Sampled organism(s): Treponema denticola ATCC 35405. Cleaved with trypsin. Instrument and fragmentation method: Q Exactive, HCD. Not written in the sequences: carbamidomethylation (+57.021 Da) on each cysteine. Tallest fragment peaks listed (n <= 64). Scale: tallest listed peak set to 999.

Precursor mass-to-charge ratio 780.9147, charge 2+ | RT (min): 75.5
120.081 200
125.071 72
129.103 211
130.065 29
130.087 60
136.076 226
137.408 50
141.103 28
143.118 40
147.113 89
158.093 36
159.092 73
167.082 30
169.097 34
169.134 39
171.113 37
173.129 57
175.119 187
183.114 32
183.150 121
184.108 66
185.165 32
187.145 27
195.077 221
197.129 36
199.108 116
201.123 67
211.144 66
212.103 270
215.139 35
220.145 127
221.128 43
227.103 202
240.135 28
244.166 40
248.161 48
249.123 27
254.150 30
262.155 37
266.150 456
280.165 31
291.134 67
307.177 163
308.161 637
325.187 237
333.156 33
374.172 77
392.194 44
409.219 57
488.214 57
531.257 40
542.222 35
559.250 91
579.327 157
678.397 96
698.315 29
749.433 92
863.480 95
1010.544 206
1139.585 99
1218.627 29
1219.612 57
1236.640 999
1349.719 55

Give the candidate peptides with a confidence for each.
  NPLPEFNAVGIYAR (prob. 99%)

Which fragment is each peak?
y11 at 1236.640, b3-NH3 at 308.161, b2 at 212.103, b3 at 325.187, Y immonium at 136.076, b2-NH3 at 195.077, y9 at 1010.544, int. PE at 227.103, F immonium at 120.081, y1 at 175.119, b3-H2O at 307.177, y5 at 579.327, int. PL-CO at 183.150, int. PE-CO at 199.108, y10 at 1139.585, y6 at 678.397, y8 at 863.480, y7 at 749.433, int. PEFNA at 559.250, int. PEF at 374.172, a2 at 184.108, int. PL at 211.144, y11-NH3 at 1219.612, y3 at 409.219, int. PEFN at 488.214, y12 at 1349.719, y3-NH3 at 392.194, int. AV-CO at 143.118, int. AV at 171.113, y1-NH3 at 158.093, int. FNA at 333.156, y11-H2O at 1218.627